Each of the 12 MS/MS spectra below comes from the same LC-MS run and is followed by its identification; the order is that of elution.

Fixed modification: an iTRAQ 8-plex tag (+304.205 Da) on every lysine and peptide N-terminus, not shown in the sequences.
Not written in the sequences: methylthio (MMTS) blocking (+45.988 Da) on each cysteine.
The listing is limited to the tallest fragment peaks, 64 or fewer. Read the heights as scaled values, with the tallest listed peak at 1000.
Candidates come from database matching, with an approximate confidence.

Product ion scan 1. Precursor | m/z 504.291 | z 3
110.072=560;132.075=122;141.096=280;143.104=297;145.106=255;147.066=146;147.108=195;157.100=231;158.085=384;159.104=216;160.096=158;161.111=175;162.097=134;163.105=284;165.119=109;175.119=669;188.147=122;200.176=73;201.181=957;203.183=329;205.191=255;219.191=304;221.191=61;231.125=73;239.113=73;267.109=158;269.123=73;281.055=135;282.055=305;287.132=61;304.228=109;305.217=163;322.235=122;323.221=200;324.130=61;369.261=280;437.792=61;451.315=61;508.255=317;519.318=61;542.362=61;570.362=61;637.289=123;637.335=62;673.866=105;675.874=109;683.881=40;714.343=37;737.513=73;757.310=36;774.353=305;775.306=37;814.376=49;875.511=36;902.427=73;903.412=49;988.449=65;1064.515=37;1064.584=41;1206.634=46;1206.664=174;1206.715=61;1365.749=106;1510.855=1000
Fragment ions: 175.119 y1 +R; 508.255 y4 +GFE; 637.289 y5 +E; 774.353 y6 +H; 737.513 b1 +K; 369.261 b1++; 437.792 b2++ +H; 287.132 y2-NH3; 1510.855 precursor; 324.130 internal HEG; 110.072 immonium H
Suggested sequence: KHEGFER
Reliability: strong, 95%
Share of listed intensity explained: 31% | Measured neutral mass: 1509.851 Da

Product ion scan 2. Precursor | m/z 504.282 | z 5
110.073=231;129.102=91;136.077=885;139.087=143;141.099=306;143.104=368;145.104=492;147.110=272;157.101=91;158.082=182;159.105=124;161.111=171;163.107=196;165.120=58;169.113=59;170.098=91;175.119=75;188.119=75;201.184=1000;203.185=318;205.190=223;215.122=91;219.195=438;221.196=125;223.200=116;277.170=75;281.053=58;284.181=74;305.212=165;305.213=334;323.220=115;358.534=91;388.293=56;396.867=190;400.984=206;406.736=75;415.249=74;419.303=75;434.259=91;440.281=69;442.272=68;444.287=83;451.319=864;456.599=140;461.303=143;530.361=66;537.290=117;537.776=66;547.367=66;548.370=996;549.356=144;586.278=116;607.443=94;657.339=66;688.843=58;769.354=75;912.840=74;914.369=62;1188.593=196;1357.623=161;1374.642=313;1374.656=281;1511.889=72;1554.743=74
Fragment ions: 451.319 y1 +K; 548.370 y2 +P; 415.249 b4++; 277.170 b4+++; 537.290 b6++ +ED; 1188.593 b7 +D; 396.867 b7+++; 1374.656 b9 +AD; 769.354 b10++ +Y; 657.339 b11+++ +K; 406.736 b4-NH3++; 586.278 b7-NH3++; 1357.623 b9-NH3; 530.361 a2; 136.077 immonium Y; 305.212 whole tag
Suggested sequence: RPRDEDDADYKPK
Reliability: very strong, 99%
Share of listed intensity explained: 36% | Measured neutral mass: 2516.374 Da

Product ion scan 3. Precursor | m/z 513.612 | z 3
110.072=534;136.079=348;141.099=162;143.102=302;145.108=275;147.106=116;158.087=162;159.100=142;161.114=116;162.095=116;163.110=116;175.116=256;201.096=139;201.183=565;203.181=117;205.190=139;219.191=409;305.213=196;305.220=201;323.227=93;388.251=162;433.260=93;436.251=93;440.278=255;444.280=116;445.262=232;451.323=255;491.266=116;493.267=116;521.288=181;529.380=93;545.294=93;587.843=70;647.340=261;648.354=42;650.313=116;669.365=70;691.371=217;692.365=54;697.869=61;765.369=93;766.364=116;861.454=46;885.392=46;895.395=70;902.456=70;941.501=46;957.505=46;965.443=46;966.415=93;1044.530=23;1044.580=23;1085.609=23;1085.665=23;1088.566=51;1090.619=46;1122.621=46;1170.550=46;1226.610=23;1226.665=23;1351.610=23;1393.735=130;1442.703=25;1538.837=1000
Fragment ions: 175.116 y1 +R; 521.288 y4 +AFQ; 650.313 y5 +E; 765.369 y6 +D; 965.443 y8 +AE; 323.227 b3++ +RLA; 445.262 b5++ +ED; 545.294 b7++ +EA; 436.251 b5-H2O++; 1538.837 precursor; 305.213 whole tag
Suggested sequence: RLAEDEAFQR
Reliability: strong, 90%
Share of listed intensity explained: 26% | Measured neutral mass: 1537.814 Da

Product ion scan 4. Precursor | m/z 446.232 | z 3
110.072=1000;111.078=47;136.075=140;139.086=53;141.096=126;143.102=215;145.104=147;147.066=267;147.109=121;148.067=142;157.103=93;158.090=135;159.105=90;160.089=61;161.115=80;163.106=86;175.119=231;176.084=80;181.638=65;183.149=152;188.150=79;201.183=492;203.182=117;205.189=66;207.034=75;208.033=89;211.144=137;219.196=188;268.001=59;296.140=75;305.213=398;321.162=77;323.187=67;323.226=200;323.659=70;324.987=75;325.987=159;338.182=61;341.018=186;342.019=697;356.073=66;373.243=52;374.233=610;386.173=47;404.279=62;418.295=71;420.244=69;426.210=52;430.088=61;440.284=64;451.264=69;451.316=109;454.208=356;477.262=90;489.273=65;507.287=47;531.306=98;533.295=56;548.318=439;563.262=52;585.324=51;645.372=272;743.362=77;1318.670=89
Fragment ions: 175.119 y1 +R; 338.182 y2 +Y; 451.264 y3 +L; 548.318 y4 +P; 645.372 y5 +P; 323.187 y5++; 454.208 b1 +C; 296.140 b2++ +H; 158.090 y1-NH3; 426.210 a1; 110.072 immonium H; 136.075 immonium Y; 305.213 whole tag
Suggested sequence: CHTPPLYR
Reliability: very strong, 99%
Share of listed intensity explained: 34% | Measured neutral mass: 1335.674 Da

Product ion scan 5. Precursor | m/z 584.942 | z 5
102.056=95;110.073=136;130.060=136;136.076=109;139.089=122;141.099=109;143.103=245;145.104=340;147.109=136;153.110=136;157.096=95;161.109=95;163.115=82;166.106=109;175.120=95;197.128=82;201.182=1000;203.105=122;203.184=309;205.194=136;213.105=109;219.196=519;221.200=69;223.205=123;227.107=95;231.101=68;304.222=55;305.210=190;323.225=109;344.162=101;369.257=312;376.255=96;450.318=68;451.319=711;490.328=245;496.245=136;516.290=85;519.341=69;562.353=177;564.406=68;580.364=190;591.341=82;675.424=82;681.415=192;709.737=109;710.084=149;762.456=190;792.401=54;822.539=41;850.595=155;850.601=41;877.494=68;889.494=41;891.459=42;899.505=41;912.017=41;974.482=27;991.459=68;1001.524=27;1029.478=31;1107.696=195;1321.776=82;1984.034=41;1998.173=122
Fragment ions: 451.319 y1 +K; 580.364 y2 +E; 681.415 y3 +T; 369.257 b1++ +K; 850.595 b2 +I; 490.328 b3++ +E; 1107.696 b4 +Q; 1321.776 b6 +VD; 1998.173 b9 +KED; 709.737 b10+++ +E; 562.353 y2-H2O; 792.401 internal DKED; 102.056 immonium E; 305.210 whole tag
Suggested sequence: KIEQVDKEDEITEK
Reliability: very strong, 99%
Share of listed intensity explained: 31% | Measured neutral mass: 2919.674 Da

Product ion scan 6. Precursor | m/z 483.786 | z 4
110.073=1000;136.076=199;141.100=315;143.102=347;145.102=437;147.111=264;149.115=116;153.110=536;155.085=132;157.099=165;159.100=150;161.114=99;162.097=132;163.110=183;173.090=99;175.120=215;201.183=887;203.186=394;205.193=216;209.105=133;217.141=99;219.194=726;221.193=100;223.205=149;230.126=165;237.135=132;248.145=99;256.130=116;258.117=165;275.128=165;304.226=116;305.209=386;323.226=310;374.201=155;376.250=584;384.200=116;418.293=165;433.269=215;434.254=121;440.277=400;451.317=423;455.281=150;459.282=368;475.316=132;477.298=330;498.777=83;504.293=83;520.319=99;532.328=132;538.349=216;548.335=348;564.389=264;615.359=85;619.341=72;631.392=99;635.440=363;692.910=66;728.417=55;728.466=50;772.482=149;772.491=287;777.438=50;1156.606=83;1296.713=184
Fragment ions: 451.317 y1 +K; 635.440 y3 +AL; 772.491 y4 +H; 455.281 y5++ +H; 692.910 y9++; 728.417 y10++ +A; 376.250 b1 +A; 477.298 b2 +T; 548.335 b3 +A; 777.438 b5 +TQ; 459.282 b2-H2O; 384.200 internal FVH; 110.073 immonium H
Suggested sequence: ATATQFVHHALK
Reliability: very strong, 99%
Share of listed intensity explained: 28% | Measured neutral mass: 1931.115 Da

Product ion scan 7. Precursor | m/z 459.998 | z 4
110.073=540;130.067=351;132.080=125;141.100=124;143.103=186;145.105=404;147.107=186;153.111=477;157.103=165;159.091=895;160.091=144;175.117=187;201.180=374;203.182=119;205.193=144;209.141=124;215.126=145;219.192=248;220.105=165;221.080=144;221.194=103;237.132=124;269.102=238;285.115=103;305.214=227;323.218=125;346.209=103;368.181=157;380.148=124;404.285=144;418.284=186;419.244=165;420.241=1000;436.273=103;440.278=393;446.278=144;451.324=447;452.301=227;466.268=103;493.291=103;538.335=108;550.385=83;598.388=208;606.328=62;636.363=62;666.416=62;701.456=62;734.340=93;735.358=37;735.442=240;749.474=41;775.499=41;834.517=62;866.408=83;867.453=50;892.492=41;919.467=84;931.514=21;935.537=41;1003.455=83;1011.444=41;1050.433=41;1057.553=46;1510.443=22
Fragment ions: 451.324 y1 +K; 598.388 y2 +F; 735.442 y3 +H; 834.517 y4 +V; 420.241 b1 +D; 606.328 b2 +W; 735.358 b3 +E; 866.408 b4 +M; 1003.455 b5 +H; 110.073 immonium H; 159.091 immonium W; 305.214 whole tag
Suggested sequence: DWEMHVHFK
Reliability: very strong, 99%
Share of listed intensity explained: 34% | Measured neutral mass: 1835.963 Da

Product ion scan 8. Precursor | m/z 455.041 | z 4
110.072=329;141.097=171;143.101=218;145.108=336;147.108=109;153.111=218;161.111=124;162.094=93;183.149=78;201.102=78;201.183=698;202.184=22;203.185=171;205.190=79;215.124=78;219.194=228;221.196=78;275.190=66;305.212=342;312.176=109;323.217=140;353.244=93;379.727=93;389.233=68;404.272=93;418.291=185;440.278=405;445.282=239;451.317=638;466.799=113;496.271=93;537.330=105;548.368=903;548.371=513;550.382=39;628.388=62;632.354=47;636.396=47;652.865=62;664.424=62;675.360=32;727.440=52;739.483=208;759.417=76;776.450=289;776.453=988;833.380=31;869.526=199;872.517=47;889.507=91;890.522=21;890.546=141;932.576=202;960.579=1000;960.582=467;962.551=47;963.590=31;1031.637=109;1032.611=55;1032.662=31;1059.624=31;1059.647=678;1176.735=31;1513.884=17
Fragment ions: 451.317 y1 +K; 548.371 y2 +P; 418.291 b1 +L; 776.453 b4 +RSD; 445.282 b5++ +I; 960.579 b6 +A; 1059.647 b7 +V; 759.417 b4-NH3; 379.727 b4-H2O++; 872.517 b5-NH3; 305.212 whole tag
Suggested sequence: LRSDIAVPIPK
Reliability: very strong, 99%
Share of listed intensity explained: 38% | Measured neutral mass: 1816.135 Da

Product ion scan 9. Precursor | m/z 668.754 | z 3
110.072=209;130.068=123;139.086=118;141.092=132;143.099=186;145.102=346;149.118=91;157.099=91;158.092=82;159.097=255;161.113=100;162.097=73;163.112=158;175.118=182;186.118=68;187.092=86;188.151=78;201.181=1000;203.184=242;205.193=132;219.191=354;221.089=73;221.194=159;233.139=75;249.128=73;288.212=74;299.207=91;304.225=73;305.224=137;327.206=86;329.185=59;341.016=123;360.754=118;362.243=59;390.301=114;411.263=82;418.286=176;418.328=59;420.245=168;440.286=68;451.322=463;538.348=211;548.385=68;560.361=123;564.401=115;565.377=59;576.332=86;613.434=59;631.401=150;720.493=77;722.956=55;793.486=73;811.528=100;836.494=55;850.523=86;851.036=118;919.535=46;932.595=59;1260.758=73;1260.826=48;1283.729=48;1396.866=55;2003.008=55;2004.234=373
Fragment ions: 451.322 y1 +K; 720.493 y3 +LR; 360.754 y3++; 932.595 y5 +PD; 1260.758 y8 +LNT; 722.956 y10++ +AI; 560.361 b3 +IAA; 631.401 b4 +A; 390.301 a1; 2004.234 precursor
Suggested sequence: IAAAILNTPDLRK
Reliability: strong, 90%
Share of listed intensity explained: 19% | Measured neutral mass: 2003.240 Da

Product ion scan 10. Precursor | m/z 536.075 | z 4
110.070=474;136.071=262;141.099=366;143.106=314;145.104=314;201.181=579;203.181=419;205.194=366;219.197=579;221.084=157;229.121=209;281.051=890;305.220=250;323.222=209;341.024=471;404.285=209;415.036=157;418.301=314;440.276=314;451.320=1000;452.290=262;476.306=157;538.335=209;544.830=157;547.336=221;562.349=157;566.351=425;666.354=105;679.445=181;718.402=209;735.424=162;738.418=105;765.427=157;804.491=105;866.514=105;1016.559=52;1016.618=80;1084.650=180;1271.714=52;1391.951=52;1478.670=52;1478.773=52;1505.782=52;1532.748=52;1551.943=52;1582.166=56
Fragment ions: 451.320 y1 +K; 566.351 y2 +D; 562.349 y7++; 418.301 b1 +L; 804.491 b4 +RET
Suggested sequence: LRETTIIITVMDK
Reliability: strong, 90%
Share of listed intensity explained: 18% | Measured neutral mass: 2140.271 Da

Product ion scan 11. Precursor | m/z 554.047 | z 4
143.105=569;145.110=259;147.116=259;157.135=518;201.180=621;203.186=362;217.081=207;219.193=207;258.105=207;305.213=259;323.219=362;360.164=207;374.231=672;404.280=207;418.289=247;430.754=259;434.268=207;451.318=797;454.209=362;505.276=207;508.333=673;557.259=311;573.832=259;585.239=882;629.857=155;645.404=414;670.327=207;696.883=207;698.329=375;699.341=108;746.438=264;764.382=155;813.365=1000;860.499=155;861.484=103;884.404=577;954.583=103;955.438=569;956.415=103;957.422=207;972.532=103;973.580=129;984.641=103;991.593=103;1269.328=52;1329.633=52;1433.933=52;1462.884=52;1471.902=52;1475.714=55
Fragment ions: 451.318 y1 +K; 508.333 y2 +G; 645.404 y3 +H; 746.438 y4 +T; 860.499 y5 +N; 430.754 y5++; 973.580 y6 +L; 454.209 b1 +C; 585.239 b2 +M; 698.329 b3 +L; 813.365 b4 +D; 884.404 b5 +A; 955.438 b6 +A; 557.259 a2; 670.327 a3; 305.213 whole tag
Suggested sequence: CMLDAALATLNTHGK
Reliability: very strong, 99%
Share of listed intensity explained: 50% | Measured neutral mass: 2212.159 Da

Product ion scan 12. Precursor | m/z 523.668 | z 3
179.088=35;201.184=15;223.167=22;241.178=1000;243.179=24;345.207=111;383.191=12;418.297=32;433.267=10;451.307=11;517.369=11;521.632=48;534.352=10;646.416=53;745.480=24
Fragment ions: 418.297 b1 +I; 517.369 b2 +V; 646.416 b3 +E; 745.480 b4 +V; 534.352 y2-CH4SO
Suggested sequence: IVEVLLM[Oxidation]K
Reliability: strong, 90%
Share of listed intensity explained: 9% | Measured neutral mass: 1567.982 Da

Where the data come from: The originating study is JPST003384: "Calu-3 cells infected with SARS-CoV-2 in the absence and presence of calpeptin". Organism of origin: Homo sapiens. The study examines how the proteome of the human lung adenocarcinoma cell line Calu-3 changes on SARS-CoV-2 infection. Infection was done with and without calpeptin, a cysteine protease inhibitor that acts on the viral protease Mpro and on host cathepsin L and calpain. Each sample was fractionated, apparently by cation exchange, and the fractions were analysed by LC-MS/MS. Experimental condition: strain: Calu-3; material: cells. Digestion enzyme: trypsin. Run on TripleTOF 5600.